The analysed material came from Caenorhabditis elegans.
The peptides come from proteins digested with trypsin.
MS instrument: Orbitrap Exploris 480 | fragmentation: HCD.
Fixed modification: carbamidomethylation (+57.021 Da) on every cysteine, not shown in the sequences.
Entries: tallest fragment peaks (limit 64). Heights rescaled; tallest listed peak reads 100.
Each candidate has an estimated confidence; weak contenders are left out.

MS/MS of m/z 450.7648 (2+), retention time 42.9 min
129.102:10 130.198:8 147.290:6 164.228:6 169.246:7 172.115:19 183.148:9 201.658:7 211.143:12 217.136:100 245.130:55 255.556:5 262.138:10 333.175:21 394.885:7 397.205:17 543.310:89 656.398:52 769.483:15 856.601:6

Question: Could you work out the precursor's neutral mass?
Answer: Neutral mass: 899.515 Da; formula: (m/z − 1.00728) × 2.

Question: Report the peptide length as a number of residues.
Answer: Residues: 8.

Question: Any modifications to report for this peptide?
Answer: Modifications to report: none.

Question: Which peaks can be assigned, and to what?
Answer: y(2) +DK at 262.138, y(3) +A at 333.175, y(5) +PL at 543.310, y(6) +L at 656.398, y(7) +L at 769.483, b(2) +ML at 245.130, y(1)-H2O at 129.102, a(2) at 217.136, int LP-CO at 183.148, int LP at 211.143, int PLAD at 397.205

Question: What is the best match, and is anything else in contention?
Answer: MLLPLADK
Confidence in the match: 99%